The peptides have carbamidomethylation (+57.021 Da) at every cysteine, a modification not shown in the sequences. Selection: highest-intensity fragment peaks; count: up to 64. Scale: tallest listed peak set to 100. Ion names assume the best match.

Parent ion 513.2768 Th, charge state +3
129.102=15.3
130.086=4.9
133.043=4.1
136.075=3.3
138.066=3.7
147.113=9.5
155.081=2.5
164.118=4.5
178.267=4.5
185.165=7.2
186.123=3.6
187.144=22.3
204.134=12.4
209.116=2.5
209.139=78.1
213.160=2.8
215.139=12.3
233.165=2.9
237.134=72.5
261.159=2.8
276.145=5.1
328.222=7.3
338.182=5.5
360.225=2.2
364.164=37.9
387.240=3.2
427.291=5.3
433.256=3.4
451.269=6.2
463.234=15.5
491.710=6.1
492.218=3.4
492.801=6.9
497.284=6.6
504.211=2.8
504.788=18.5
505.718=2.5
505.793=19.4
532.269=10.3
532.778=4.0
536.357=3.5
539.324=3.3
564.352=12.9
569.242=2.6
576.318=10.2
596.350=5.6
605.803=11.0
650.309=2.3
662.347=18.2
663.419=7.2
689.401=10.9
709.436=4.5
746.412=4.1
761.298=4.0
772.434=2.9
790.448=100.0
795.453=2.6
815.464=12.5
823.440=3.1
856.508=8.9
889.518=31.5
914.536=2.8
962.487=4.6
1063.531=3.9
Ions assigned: 187.144 [a2], 215.139 [b2], 328.222 [b3], 532.269 [y9²⁺], 605.803 [y10²⁺], 662.347 [y11²⁺], 689.401 [y5], 746.412 [y6], 962.487 [y8], 1063.531 [y9]
Sequence: TLLFTSEGEKEKR [90%]
Formula: C67H112N18O23 | Precursor error: -4.0 ppm | Matched intensity: 15% | Bond coverage: 6 of 12 | From protein: Carbonic anhydrase 5B, mitochondrial (Ca5b, Q9QZA0) | Location: 264-276 | Organism: Mus musculus | Precursor neutral mass: 1536.809 Da | Stretches of unproven order: T1-L2, S6-E7, E9-R13
Probable co-eluting peptide: HVTLLVCGK/2 at m/z 513.79, with 147.113 [y1], 204.134 [y2], 237.134 [b2], 338.182 [b3], 364.164 [y3], 463.234 [y4], 564.352 [b5], 576.318 [y5], 663.419 [b6], 790.448 [y7], 889.518 [y8]

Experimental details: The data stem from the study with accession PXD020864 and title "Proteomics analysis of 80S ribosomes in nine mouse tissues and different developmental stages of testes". Biological source: Mus musculus. Conditions of this sample: material: kidney; time: adult; extract: 80S ribosome (monosome) proteins. Peptides were generated by digestion with trypsin. Which instrument and fragmentation? Orbitrap Fusion Lumos and HCD.